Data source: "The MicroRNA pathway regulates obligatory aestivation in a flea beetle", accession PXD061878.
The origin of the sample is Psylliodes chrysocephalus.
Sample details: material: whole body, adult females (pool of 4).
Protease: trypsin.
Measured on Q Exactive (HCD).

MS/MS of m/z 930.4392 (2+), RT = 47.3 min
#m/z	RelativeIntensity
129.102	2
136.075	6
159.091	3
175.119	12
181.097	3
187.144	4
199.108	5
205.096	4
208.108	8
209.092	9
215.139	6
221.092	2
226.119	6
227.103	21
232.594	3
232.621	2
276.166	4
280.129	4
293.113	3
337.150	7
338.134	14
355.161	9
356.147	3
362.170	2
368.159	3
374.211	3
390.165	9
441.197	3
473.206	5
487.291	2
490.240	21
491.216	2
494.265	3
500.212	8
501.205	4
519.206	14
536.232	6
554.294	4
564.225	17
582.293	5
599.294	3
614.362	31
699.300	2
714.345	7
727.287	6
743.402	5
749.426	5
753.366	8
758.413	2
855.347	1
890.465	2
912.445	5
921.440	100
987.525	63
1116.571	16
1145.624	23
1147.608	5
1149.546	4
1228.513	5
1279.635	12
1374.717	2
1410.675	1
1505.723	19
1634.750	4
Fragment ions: 175.12 y_1+ +R | 276.17 y_2+ +T | 614.36 y_5+ +PQI | 743.40 y_6+ +E | 890.47 y_7+ +F | 987.53 y_8+ +P | 494.27 y_8++ | 1116.57 y_9+ +E | 1279.64 y_10+ +Y | 1505.72 y_12+ +PE | 753.37 y_12++ | 1634.75 y_13+ +E | 226.12 b_2+ +QP | 355.16 b_3+ +E | 208.11 b_2-H2O+ | 209.09 b_2-NH3+ | 337.15 b_3-H2O+ | 338.13 b_3-NH3+ | 564.23 b_5-NH3+ | 727.29 b_6-NH3+ | 855.35 b_7-H2O+ | 1228.51 b_10-H2O+ | 921.44 prec-H2O++ | 187.14 int IT-CO | 199.11 int PE-CO | 215.14 int IT | 227.10 int PE | 293.11 int EY | 356.15 int EPE | 390.17 int PEY | 519.21 int EPEY | 136.08 immonium Y
Best hit: QPEPEYEPFEPQITR
Confidence: 90%
Theoretical neutral mass: 1858.8737 Da
Mass error: -5.3 ppm
Share of listed intensity explained: 75%
From protein: Cuticular protein (PSYICH_LOCUS275, A0A9P0CGM0)
Protein positions: 196-210
Neutral mass: 1858.864 Da
Residues whose order the peaks leave open: Q1-P2, P4-E5, P11-I13